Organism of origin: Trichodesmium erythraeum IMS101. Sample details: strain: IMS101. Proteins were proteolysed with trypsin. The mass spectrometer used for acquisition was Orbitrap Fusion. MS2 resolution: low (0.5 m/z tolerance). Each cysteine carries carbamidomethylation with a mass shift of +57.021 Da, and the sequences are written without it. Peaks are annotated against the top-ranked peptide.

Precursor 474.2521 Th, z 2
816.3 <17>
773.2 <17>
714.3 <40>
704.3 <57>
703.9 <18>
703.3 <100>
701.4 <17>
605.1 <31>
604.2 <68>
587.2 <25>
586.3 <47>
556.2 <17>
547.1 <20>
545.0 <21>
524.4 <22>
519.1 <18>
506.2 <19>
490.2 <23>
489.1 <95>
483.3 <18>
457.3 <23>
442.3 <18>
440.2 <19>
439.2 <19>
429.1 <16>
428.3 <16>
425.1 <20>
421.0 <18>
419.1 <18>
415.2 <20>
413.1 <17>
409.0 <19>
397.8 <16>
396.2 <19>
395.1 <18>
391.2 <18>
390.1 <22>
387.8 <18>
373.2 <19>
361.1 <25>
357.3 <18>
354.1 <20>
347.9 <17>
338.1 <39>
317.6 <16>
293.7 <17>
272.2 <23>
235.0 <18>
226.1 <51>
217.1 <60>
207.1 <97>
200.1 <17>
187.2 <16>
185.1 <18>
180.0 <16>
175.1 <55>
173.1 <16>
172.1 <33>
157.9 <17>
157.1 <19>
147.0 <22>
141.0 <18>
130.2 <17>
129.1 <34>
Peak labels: 157.1 y1-H2O+, 175.1 y1+, 217.1 a2+, 390.1 y3+, 489.1 y4+, 490.2 y4+ M+1, 604.2 y5+, 605.1 y5+ M+1, 703.3 y6+, 773.2 b7+, 816.3 y7+
Top candidate: MLVDVSQR (99%)
Modified residues: none
Molecular formula: C39H70N12O13S
Error: -1.0 ppm
Share of listed intensity explained: 29%
Bond coverage: 6 of 7
Source protein: FMN-dependent alpha-hydroxy acid dehydrogenase (Tery_2398, Q112F8)
Residues: 52-59
Species: Trichodesmium erythraeum
Precursor neutral mass: 946.490 Da
Order not fixed by the main ion series: S6-Q7